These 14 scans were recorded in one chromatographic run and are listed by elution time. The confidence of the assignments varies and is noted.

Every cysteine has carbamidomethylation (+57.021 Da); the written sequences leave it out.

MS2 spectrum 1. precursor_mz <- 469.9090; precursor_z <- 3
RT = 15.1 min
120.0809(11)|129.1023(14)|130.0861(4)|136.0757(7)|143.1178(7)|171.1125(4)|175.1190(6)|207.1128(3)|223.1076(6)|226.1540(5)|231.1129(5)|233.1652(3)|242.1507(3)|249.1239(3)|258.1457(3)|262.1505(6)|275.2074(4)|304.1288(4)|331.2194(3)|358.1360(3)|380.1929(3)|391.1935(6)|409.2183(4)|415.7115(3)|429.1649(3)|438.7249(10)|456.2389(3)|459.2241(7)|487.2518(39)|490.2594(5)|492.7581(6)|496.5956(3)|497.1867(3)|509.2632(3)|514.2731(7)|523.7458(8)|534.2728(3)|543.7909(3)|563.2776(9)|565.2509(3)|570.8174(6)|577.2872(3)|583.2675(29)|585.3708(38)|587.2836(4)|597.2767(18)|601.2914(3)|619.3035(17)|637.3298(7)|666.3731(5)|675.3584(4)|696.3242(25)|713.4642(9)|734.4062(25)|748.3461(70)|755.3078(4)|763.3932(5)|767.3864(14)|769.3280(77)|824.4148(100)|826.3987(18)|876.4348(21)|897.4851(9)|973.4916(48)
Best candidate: SSFLPKEEVESR (firm, 99%)
Identified fragments: [(120.0809, "immonium F"), (175.1190, "y1"), (262.1505, "y2"), (304.1288, "b3-H2O"), (391.1935, "y3"), (438.7249, "y7++"), (487.2518, "y8++"), (490.2594, "y4"), (509.2632, "b9++"), (514.2731, "b5-H2O"), (543.7909, "y9++"), (601.2914, "y5-H2O"), (619.3035, "y5"), (748.3461, "y6"), (876.4348, "y7"), (973.4916, "y8")]

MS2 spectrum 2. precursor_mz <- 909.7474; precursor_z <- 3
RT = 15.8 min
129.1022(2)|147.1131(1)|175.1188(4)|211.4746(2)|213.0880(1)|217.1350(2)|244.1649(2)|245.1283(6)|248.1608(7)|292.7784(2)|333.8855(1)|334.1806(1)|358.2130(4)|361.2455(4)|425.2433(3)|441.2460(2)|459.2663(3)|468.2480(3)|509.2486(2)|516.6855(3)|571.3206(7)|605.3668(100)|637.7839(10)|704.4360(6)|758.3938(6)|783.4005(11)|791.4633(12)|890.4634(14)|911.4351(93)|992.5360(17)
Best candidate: KKAENPDSM[+15.9949]QEDDNDSNSVPFITK isolated at M+2 (good, 85%) or something else (speculative, 15%)
Identified fragments: [(129.1022, "b2++"), (147.1131, "y1"), (213.0880, "internal PD"), (217.1350, "internal PF-CO"), (245.1283, "internal PF"), (248.1608, "y2"), (358.2130, "internal PFI"), (361.2455, "y3"), (571.3206, "b5"), (605.3668, "y5"), (637.7839, "b11++"), (704.4360, "y6"), (783.4005, "b7"), (791.4633, "y7"), (992.5360, "y9")]

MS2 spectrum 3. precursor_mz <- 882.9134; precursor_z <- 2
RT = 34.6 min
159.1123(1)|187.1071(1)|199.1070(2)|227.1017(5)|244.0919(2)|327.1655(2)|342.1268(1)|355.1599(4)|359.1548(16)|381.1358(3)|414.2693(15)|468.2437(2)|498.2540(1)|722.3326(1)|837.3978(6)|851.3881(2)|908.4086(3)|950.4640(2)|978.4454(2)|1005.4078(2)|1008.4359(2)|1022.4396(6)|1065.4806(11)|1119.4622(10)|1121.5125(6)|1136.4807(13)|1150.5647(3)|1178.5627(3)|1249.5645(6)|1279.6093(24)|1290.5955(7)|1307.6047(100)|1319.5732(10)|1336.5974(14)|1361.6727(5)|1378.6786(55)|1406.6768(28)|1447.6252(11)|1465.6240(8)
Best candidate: SVIESINNGEIEVPEN, carrying a sodium ion in place of a proton (+21.982 Da) at an undetermined site (good, 90%)
Identified fragments: [(159.1123, "a2"), (187.1071, "b2"), (199.1070, "internal PE-CO"), (227.1017, "internal PE"), (244.0919, "y2-H2O"), (342.1268, "y3-NH3"), (359.1548, "y3"), (498.2540, "b5-H2O"), (722.3326, "y6"), (1005.4078, "y9-NH3"), (1022.4396, "y9"), (1119.4622, "y10-NH3"), (1136.4807, "y10"), (1249.5645, "y11"), (1279.6093, "a12"), (1307.6047, "b12"), (1319.5732, "y12-NH3"), (1336.5974, "y12"), (1378.6786, "a13"), (1406.6768, "b13"), (1447.6252, "y13-H2O")]

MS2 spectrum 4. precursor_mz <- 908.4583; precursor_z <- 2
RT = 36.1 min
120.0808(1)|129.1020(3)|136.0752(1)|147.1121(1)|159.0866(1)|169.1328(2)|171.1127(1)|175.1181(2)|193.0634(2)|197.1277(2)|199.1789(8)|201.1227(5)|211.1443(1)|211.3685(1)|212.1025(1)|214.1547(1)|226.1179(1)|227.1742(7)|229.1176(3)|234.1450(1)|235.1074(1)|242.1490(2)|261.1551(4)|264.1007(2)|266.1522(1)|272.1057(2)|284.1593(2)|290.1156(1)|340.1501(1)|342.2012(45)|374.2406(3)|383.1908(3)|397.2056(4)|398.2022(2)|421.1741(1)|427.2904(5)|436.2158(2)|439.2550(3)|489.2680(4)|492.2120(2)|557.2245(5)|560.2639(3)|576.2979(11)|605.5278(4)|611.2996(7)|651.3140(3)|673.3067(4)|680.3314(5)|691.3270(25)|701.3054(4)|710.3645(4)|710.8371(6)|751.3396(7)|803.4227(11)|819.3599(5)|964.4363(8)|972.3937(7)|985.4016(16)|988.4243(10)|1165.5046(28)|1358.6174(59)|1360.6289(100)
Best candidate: LIDIPVSNCLN[+0.9840]SDINK (good, 95%)
Identified fragments: [(129.1020, "y1-H2O"), (147.1121, "y1"), (199.1789, "a2"), (227.1742, "b2"), (261.1551, "y2"), (284.1593, "internal PVS"), (342.2012, "b3"), (374.2406, "y3"), (398.2022, "internal PVSN"), (439.2550, "internal IDIP"), (489.2680, "y4"), (576.2979, "y5"), (673.3067, "y6-H2O"), (691.3270, "y6"), (964.4363, "y8"), (1165.5046, "y10")]

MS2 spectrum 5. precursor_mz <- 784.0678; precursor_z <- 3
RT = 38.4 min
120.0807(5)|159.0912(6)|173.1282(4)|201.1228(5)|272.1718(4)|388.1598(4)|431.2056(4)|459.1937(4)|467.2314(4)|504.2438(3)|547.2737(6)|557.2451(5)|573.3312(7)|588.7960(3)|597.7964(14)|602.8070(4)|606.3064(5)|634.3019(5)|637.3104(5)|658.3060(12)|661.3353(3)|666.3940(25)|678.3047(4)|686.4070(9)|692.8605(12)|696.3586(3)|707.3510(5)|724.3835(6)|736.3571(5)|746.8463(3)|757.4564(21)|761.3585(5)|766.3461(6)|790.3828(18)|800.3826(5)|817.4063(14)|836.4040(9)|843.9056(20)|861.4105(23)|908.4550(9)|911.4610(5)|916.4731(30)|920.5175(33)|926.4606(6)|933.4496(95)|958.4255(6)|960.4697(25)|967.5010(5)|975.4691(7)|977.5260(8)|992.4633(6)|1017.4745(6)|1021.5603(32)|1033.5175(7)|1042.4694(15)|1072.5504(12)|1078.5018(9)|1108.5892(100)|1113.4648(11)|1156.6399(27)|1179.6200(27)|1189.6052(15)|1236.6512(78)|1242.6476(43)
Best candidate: DKQAAFEAVFPLVPETSKDEK isolated at M+1 (firm, 99%)
Identified fragments: [(120.0807, "immonium F"), (431.2056, "b8++"), (467.2314, "y8++"), (602.8070, "b11++"), (606.3064, "y5"), (658.3060, "internal PETSKD"), (661.3353, "b6"), (707.3510, "y6"), (790.3828, "b7"), (836.4040, "y7"), (861.4105, "b8"), (933.4496, "y8"), (960.4697, "b9"), (1108.5892, "y20-H2O++"), (1242.6476, "y11")]

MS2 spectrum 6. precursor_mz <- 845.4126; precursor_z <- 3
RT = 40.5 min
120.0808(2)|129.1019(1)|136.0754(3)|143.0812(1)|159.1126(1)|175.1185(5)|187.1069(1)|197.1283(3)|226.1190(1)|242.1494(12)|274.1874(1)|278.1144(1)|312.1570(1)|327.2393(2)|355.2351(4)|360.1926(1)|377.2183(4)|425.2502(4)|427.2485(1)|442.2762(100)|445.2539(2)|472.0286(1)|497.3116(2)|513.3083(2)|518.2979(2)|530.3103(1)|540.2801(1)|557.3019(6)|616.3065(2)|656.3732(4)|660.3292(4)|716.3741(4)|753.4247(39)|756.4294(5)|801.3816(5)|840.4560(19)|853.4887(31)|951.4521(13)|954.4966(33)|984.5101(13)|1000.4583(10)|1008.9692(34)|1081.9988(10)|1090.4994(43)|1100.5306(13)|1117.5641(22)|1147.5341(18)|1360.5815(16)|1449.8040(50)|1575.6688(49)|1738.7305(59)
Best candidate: none found

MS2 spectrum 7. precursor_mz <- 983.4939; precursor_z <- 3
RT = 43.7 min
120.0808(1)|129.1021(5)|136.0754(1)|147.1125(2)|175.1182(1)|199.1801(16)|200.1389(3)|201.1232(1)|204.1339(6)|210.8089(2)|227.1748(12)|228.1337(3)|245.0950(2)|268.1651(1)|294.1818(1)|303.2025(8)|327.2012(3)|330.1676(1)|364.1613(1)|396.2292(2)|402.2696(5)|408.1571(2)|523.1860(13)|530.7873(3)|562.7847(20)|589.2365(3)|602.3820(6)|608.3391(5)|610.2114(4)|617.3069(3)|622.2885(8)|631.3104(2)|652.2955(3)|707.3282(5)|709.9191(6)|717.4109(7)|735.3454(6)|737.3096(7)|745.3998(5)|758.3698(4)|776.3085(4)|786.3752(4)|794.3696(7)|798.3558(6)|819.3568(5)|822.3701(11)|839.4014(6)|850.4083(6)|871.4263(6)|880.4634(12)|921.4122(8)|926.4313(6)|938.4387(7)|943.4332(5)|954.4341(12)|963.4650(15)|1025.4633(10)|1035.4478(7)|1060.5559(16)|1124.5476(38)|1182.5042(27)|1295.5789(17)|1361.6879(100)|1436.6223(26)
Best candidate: IIIDTNNNPEHFLTSNPM[+15.9949]YDSLVVGK isolated at M+1 (fair, 75%) or IIIDTNNNPEHFLTSN[+0.9840]PM[+15.9949]YDSLVVGK (speculative, 10%) or something else (speculative, 15%)
The 1 Da shift has two readings: isotope or deamidation.
Identified fragments (best match): [(120.0808, "immonium F"), (129.1021, "y1-H2O"), (136.0754, "immonium Y"), (147.1125, "y1"), (199.1801, "a2"), (204.1339, "y2"), (227.1748, "b2"), (303.2025, "y3"), (330.1676, "internal IDT"), (364.1613, "internal PEH"), (402.2696, "y4"), (408.1571, "internal PM[+15.9949]Y"), (523.1860, "internal PM[+15.9949]YD"), (530.7873, "y10-CH4SO++"), (562.7847, "y10++"), (602.3820, "y6"), (610.2114, "internal PM[+15.9949]YDS"), (631.3104, "b11++"), (717.4109, "y7"), (1124.5476, "b10")]

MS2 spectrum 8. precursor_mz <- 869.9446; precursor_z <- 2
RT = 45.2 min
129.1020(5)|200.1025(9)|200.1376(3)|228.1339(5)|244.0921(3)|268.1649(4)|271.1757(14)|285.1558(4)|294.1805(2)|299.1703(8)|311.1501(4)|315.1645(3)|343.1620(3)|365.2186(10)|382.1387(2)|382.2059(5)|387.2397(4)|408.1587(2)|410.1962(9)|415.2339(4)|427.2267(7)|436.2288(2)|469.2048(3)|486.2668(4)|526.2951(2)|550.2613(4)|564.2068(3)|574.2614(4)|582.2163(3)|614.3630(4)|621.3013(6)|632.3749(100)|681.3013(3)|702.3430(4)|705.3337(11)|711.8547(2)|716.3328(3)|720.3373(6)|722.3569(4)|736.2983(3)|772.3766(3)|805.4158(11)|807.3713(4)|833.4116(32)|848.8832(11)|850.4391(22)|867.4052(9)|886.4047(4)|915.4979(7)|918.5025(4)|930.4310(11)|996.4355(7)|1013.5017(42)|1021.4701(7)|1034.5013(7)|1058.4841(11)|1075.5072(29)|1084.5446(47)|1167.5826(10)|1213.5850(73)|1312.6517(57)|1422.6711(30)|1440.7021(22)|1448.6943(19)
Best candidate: AAGVQVEAYW[+31.9898]PGLFAK (good, 90%)
Identified fragments: [(129.1020, "y1-H2O"), (200.1025, "b3"), (200.1376, "y2-H2O"), (228.1339, "internal VQ"), (268.1649, "internal PGL"), (271.1757, "a4"), (285.1558, "internal GVQ"), (299.1703, "b4"), (365.2186, "y3"), (382.1387, "internal YW[+31.9898]"), (410.1962, "b5-NH3"), (415.2339, "internal PGLF"), (427.2267, "b5"), (486.2668, "internal PGLFA"), (526.2951, "b6"), (582.2163, "internal EAYW[+31.9898]"), (632.3749, "y6"), (711.8547, "y12-H2O++"), (833.4116, "y7-NH3"), (850.4391, "y7"), (1013.5017, "y8"), (1084.5446, "y9"), (1213.5850, "y10"), (1312.6517, "y11"), (1440.7021, "y12")]

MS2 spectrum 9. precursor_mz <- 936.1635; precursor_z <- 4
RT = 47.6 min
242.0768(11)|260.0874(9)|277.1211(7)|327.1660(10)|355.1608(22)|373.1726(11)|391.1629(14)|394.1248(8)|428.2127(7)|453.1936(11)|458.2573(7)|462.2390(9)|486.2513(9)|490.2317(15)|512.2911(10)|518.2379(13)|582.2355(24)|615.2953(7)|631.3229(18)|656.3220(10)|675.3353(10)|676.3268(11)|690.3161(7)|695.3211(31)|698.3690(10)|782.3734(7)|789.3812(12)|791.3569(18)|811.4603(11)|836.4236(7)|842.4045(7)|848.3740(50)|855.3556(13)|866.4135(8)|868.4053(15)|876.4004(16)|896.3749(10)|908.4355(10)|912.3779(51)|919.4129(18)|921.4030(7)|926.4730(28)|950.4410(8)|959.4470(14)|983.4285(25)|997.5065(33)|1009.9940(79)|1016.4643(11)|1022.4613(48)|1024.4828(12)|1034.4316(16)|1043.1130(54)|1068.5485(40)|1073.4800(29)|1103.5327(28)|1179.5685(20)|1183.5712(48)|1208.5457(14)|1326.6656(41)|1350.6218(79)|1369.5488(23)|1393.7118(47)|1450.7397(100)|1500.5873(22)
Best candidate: N[+0.9840]GSIIEPDSKLDWAANLSHQMGYDDAGCIEMM[+15.9949]R (tentative, 45%) or N[+0.9840]GSIIEPDSKLDWAANLSHQMGYDDAGCIEM[+15.9949]MR (tentative, 45%)
Too few site-determining ions to place the modification firmly.
Identified fragments (best match): [(242.0768, "b3-H2O"), (260.0874, "b3"), (355.1608, "b4-H2O"), (373.1726, "b4"), (394.1248, "internal YDD"), (428.2127, "internal PDSK"), (453.1936, "y3"), (458.2573, "a5"), (486.2513, "b5"), (518.2379, "y4-CH4SO"), (582.2355, "y4"), (615.2953, "b6"), (631.3229, "y5-CH4SO"), (656.3220, "internal PDSKLD"), (695.3211, "y5"), (789.3812, "b22+++"), (791.3569, "y6-CH4SO"), (848.3740, "y7-CH4SO"), (855.3556, "y6"), (912.3779, "y7"), (919.4129, "y8-CH4SO"), (983.4285, "y8"), (1024.4828, "b10-H2O"), (1034.4316, "y9-CH4SO"), (1043.1130, "y27+++"), (1183.5712, "b22++"), (1369.5488, "y12-CH4SO"), (1500.5873, "y13-CH4SO")]

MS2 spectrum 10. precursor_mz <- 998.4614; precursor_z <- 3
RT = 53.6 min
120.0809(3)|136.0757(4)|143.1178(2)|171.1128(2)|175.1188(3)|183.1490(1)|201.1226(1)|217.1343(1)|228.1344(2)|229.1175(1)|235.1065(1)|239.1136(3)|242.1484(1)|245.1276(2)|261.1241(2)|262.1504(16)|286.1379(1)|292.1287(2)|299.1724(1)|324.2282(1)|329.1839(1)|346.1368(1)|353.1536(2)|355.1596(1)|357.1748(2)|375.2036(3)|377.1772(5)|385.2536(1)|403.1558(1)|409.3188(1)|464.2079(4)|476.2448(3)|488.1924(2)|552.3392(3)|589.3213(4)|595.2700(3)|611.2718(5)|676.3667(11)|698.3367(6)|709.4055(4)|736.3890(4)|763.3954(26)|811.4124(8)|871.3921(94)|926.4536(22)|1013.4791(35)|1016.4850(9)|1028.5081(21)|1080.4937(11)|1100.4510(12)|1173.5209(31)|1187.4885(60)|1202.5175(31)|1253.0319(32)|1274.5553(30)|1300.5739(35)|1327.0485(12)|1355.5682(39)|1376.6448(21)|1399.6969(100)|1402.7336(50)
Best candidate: LDGSDPLLLEGYGAYQISNDPYFSSDR isolated at M+1 (fair, 80%) or LDGSDPLLLEGYGAYQ[+0.9840]ISNDPYFSSDR (speculative, 20%)
The 1 Da shift has two readings: isotope or deamidation.
Identified fragments (best match): [(120.0809, "immonium F"), (136.0757, "immonium Y"), (175.1188, "y1"), (201.1226, "a2"), (229.1175, "b2"), (286.1379, "b3"), (292.1287, "internal YGA"), (324.2282, "internal PLL"), (355.1596, "b4-H2O"), (377.1772, "y3"), (464.2079, "y4"), (476.2448, "internal AYQI"), (488.1924, "b5"), (611.2718, "y5"), (698.3367, "b7"), (811.4124, "b8"), (871.3921, "y7"), (1100.4510, "y9"), (1187.4885, "y10"), (1300.5739, "y11")]

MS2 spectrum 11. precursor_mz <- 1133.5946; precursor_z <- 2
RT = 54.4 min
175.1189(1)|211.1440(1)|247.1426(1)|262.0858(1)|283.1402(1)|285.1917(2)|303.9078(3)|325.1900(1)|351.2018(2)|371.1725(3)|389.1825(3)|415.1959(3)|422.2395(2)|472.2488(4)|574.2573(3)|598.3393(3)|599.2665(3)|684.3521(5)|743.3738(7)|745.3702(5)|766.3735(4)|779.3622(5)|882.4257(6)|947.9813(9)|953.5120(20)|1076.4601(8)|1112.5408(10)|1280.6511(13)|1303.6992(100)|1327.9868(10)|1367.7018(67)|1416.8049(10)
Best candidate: AAGITCPILPGIM[+15.9949]PIASYAGFK isolated at M+2 (fair, 80%) or AAGITCPILP[+15.9949]GIMPIASYAGFK isolated at M+2 (speculative, 10%)
Too few site-determining ions to place the modification firmly.
Identified fragments (best match): [(351.2018, "y3"), (371.1725, "internal CPI"), (422.2395, "y4"), (574.2573, "b6"), (684.3521, "y13++"), (743.3738, "y7"), (953.5120, "y9"), (1303.6992, "y13-CH4SO"), (1367.7018, "y13")]

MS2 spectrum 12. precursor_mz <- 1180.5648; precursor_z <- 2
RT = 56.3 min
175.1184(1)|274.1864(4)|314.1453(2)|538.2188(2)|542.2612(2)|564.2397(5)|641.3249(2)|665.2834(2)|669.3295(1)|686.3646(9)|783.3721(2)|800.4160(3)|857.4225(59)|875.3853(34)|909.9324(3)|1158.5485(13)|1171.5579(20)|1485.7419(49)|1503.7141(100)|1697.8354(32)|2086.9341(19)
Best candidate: GQQVEVPDIWLTDGNPWEVR, carrying a sodium ion in place of a proton (+21.982 Da) at an undetermined site (tentative, 40%) or something else (tentative, 60%)
Identified fragments: [(175.1184, "y1"), (274.1864, "y2"), (314.1453, "b3"), (564.2397, "b5"), (669.3295, "y5-NH3"), (686.3646, "y5"), (783.3721, "y6-NH3"), (800.4160, "y6"), (857.4225, "y7"), (875.3853, "b8"), (1171.5579, "p-H2O++"), (1485.7419, "y12"), (1503.7141, "b13"), (1697.8354, "y14"), (2086.9341, "b18")]

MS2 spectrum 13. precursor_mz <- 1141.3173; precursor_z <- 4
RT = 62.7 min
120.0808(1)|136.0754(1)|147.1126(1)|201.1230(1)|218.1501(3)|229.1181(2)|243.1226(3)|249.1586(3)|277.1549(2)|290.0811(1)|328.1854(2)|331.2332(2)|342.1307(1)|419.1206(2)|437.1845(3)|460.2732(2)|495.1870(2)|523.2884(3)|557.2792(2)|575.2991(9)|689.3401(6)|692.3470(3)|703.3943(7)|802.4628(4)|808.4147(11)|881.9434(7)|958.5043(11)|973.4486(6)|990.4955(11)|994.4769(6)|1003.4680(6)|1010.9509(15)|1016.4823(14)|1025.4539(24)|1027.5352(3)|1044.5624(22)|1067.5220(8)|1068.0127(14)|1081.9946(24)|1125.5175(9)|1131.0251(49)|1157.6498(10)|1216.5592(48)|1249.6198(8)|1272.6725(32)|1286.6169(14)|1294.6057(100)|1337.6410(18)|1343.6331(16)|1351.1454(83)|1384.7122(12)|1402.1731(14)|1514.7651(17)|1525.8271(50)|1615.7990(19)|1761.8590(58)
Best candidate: IYCEETGDNKW[+31.9898]AALLDHLVGNVGIVFTNQDLNQVKDEIAK (speculative, 30%) or something else (fair, 70%)
Identified fragments: [(120.0808, "immonium F"), (136.0754, "immonium Y"), (147.1126, "y1"), (201.1230, "y2-NH3"), (218.1501, "y2"), (229.1181, "internal LD"), (249.1586, "a2"), (277.1549, "b2"), (290.0811, "internal CE"), (331.2332, "y3"), (419.1206, "internal CEE"), (437.1845, "b3"), (460.2732, "y4"), (575.2991, "y5"), (692.3470, "y12-NH3++"), (703.3943, "y6"), (802.4628, "y7"), (808.4147, "y14++"), (881.9434, "y15++"), (1027.5352, "y9-NH3"), (1044.5624, "y9"), (1131.0251, "b19++"), (1157.6498, "y10"), (1216.5592, "b21++"), (1272.6725, "y11"), (1294.6057, "b23++"), (1351.1454, "b24++"), (1514.7651, "y13"), (1615.7990, "y14")]

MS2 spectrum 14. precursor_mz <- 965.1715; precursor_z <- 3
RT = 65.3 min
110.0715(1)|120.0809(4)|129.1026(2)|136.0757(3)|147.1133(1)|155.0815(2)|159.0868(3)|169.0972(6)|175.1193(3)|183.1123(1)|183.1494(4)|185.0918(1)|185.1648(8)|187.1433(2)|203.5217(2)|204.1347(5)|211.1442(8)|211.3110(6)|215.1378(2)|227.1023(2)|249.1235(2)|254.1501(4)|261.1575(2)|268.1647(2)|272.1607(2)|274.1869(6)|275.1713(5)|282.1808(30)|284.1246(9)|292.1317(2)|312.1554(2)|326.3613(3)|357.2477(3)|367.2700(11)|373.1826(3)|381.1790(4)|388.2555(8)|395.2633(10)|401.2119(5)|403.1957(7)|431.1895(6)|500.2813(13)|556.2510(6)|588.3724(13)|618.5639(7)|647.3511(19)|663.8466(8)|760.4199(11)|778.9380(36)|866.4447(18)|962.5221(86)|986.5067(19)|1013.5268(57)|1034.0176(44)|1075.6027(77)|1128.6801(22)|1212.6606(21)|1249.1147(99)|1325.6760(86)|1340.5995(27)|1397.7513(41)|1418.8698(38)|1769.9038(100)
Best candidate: LPALPGEFPSIADWANHLTTIFPEVR isolated at M+2 (firm, 99%)
Identified fragments: [(110.0715, "immonium H"), (120.0809, "immonium F"), (155.0815, "internal PG"), (169.0972, "internal PA"), (175.1193, "y1"), (183.1494, "a2"), (185.0918, "internal PS"), (187.1433, "internal LT-CO"), (211.1442, "b2"), (215.1378, "internal LT"), (227.1023, "internal PE"), (254.1501, "internal SIA-H2O"), (261.1575, "internal IF"), (268.1647, "internal LPG"), (272.1607, "internal SIA"), (274.1869, "y2"), (282.1808, "b3"), (284.1246, "internal PGE"), (367.2700, "a4"), (395.2633, "b4"), (431.1895, "internal PGEF"), (500.2813, "y4"), (647.3511, "y5"), (962.5221, "y8"), (1034.0176, "y18++"), (1075.6027, "y9"), (1212.6606, "y10"), (1249.1147, "y22++"), (1397.7513, "y12"), (1769.9038, "y15")]

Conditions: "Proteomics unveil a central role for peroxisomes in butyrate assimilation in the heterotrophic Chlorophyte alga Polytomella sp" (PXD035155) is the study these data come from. The sample comes from Polytomella sp. SAG 198.80. The sample: strain: SAG 198.80; material: cells; medium: HBP medium with butyrate (1 gC/L); time: exponential growth phase. Proteins were cut into peptides with trypsin. The data come from Q Exactive HF.